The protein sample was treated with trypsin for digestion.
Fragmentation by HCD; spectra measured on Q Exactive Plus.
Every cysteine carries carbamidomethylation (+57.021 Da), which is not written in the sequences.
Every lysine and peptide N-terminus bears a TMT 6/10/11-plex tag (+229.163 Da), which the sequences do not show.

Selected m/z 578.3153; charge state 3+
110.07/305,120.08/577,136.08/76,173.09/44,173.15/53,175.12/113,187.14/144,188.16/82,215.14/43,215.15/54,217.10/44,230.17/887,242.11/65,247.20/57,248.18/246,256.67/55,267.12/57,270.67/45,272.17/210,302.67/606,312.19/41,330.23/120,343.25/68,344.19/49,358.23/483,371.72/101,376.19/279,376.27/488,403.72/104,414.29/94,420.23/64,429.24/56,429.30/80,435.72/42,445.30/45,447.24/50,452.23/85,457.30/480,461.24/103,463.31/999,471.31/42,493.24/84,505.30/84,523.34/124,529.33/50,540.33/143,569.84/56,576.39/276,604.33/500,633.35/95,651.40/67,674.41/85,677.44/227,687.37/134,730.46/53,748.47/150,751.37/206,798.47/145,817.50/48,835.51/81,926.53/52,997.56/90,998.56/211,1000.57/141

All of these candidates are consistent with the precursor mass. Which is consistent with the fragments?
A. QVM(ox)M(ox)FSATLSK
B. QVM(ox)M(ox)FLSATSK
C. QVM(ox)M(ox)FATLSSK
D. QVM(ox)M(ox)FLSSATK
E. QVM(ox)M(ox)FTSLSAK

Best fit: A
How many b and y ions does each candidate match? 10 for A, 7 for B, 7 for C, 6 for D and 6 for E.

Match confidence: near certain
Matched peaks: {"y(1)": 376.27, "y(2)": 463.31, "y(3)": 576.39, "y(4)": 677.44, "y(5)": 748.47, "y(6)": 835.51, "b(1)": 358.23, "b(2)": 457.30, "b(3)": 604.33, "b(4)": 751.37, "y(2)-H2O": 445.30, "y(5)-H2O": 730.46, "y(6)-H2O": 817.50, "b(3)-CH4SO": 540.33, "b(4)-CH4SO": 687.37, "a(1)": 330.23, "a(2)": 429.30, "int AT": 173.09, "int TL-CO": 187.14, "int TL": 215.14, "Imm-F": 120.08, "cleaved tag": 230.17}